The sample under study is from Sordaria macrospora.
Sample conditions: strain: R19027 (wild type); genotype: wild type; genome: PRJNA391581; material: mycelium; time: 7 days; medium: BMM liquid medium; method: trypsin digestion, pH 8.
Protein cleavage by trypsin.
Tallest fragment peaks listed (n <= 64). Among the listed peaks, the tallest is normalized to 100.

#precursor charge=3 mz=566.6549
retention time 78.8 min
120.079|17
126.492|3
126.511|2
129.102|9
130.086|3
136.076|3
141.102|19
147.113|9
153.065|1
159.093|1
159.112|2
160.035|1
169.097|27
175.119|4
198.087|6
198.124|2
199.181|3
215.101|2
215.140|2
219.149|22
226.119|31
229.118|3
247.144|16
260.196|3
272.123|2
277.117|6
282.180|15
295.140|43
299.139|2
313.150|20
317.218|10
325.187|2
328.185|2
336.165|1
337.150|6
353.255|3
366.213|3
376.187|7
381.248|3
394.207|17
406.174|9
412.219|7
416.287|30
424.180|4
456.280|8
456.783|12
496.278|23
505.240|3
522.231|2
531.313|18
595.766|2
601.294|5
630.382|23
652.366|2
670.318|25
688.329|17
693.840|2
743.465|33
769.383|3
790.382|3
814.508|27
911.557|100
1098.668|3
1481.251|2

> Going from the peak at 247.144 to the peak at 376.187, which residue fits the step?
The difference is 129.043, which corresponds to glutamate (E), residue mass 129.043.

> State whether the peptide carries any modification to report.
No, there is none to report.

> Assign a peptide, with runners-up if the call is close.
VFEPQSVPALVDVGLK (prob. 99%)

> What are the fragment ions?
y1: 147.113
y2: 260.196
y3: 317.218
y3(2+): 159.112
y4: 416.287
y5: 531.313
y6: 630.382
y7: 743.465
y8: 814.508
y9: 911.557
y9(2+): 456.280
b2: 247.144
b3: 376.187
b5: 601.294
b6: 688.329
y1-H2O: 129.102
y1-NH3: 130.086
b6-H2O: 670.318
b7-H2O: 769.383
a2: 219.149
PA-CO internal: 141.102
PA internal: 169.097
PQ-CO internal: 198.124
VD internal: 215.101
PQ internal: 226.119
DVG internal: 272.123
FE internal: 277.117
PAL internal: 282.180
PQS-H2O internal: 295.140
PQS internal: 313.150
LVD internal: 328.185
VPAL internal: 381.248
PQSV internal: 412.219
PALVD internal: 496.278
imm(F): 120.079

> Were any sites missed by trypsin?
It has none.

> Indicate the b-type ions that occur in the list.
b2, b3, b5 and b6.

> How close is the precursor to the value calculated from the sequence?
Theoretical m/z 566.6539; mass error +1.7 ppm.